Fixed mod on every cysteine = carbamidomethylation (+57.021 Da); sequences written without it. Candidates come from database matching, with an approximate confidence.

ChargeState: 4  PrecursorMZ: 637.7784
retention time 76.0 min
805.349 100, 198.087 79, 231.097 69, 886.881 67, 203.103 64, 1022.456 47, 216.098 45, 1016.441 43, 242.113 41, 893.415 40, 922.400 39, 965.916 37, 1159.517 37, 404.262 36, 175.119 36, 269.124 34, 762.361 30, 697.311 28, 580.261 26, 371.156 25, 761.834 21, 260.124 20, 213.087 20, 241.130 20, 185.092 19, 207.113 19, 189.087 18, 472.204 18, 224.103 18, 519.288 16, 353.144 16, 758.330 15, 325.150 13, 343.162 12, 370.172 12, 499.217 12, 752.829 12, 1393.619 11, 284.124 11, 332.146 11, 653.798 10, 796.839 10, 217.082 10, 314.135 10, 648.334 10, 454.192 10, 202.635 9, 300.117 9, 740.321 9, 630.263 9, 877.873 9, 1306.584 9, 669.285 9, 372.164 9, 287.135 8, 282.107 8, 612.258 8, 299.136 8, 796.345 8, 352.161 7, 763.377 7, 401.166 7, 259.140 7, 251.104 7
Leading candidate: GASATETSAYSESFHEMNEDTKR, 0.99
Modifications: none; Formula: C104H158N30O43S; Monoisotopic mass: 2547.0820 Da; Share of listed intensity explained: 80%; Bonds covered: 17 of 22; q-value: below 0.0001; Protein match: Uncharacterized protein (LtaPh_3001100, A0A640KMV1); Taxon: Leishmania tarentolae; Precursor neutral mass: 2547.084 Da; Residues the ladder does not order: G1-S3, T5-E6, M17-N18, T21-K22
What each peak is: 175.119 is y1, 189.087 is internal-TS, 198.087 is b3-H2O, 202.635 is y3^2+, 203.103 is internal-TE-CO, 213.087 is internal-TE-H2O, 216.098 is b3, 217.082 is internal-SE, 231.097 is internal-TE, 242.113 is internal-SAT-H2O, 251.104 is internal-YS, 259.140 is a4, 260.124 is internal-SAT, 269.124 is b4-H2O, 287.135 is b4, 314.135 is internal-TET-H2O, 332.146 is internal-TET, 370.172 is b5-H2O, 372.164 is internal-SFH, 404.262 is y3, 499.217 is b6-H2O, 519.288 is y4, 580.261 is y9^2+, 648.334 is y5, 653.798 is y10^2+, 697.311 is y11^2+, 752.829 is y12-H2O^2+, 758.330 is b9-H2O, 761.834 is y12^2+, 796.345 is y13-H2O^2+, 796.839 is y13-NH3^2+, 805.349 is y13^2+, 877.873 is y14-H2O^2+, 886.881 is y14^2+, 893.415 is y7, 922.400 is y15^2+, 965.916 is y16^2+, 1016.441 is y17^2+, 1022.456 is y8, 1159.517 is y9, 1306.584 is y10, 1393.619 is y11

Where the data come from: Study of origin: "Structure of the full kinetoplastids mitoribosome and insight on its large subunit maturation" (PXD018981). Species in the dataset: Leishmania tarentolae and Trypanosoma cruzi cruzi. enzyme=trypsin. Spectra were acquired by HCD fragmentation; the instrument was Q Exactive.